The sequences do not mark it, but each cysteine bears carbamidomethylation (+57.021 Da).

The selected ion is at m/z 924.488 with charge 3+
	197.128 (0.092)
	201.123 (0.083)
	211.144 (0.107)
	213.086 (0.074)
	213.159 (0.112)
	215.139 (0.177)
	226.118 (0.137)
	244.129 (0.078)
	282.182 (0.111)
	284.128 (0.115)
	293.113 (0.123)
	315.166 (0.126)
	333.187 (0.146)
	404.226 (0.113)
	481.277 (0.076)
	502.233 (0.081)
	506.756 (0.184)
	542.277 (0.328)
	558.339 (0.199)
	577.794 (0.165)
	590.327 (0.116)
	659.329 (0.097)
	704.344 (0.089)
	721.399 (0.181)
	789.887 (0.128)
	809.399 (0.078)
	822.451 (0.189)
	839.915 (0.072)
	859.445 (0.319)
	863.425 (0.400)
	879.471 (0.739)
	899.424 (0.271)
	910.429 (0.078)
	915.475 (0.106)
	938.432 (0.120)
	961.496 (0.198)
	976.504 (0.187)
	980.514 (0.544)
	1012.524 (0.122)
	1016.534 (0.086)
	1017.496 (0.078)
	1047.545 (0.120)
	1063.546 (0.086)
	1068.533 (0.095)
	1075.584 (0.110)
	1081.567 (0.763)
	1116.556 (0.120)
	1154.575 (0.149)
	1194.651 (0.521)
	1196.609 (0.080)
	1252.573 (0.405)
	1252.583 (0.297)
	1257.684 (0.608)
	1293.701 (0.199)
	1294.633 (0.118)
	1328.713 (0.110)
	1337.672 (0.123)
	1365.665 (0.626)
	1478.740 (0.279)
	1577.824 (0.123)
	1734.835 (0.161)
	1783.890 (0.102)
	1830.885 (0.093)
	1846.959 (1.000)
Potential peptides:
1. ATAALAAACHQEGLLVLTTGTYGNVLR (probable, 90%)
Modifications: only the fixed ones; Elemental formula: C120H199N35O38S; Matched intensity: 44%; Source protein: (S)-3-amino-2-methylpropionate transaminase (gabT, A0ABY3YZA6); Protein's organism: Streptomyces rimosus; Neutral mass: 2770.442 Da; Order not fixed by the main ion series: A1-A3, L5-G13, G23-R27
Labelled peaks: 197.128 int. LT-H2O, 213.159 int. LV, 215.139 int. LT, 226.118 b3-H2O, 244.129 b3, 315.166 b4, 481.277 b6-H2O, 558.339 y5, 721.399 y6, 822.451 y7, 879.471 y8, 980.514 y9, 1063.546 y10-H2O, 1081.567 y10, 1194.651 y11, 1252.573 b13, 1293.701 y12, 1337.672 a14, 1365.665 b14, 1478.740 b15, 1577.824 b16

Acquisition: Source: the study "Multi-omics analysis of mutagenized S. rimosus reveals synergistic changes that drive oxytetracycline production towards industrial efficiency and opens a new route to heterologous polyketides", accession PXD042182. The sample was taken from Streptomyces rimosus subsp. rimosus. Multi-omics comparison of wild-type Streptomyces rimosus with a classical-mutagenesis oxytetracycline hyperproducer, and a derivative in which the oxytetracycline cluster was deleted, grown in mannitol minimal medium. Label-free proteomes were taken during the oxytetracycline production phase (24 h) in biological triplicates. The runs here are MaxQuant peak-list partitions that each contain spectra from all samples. Sample details: material: cells. Enzyme used for proteolysis: trypsin. MS/MS acquired on Q Exactive HF. Processing: isotope clusters collapsed and converted to charge 1; other peaks left as measured.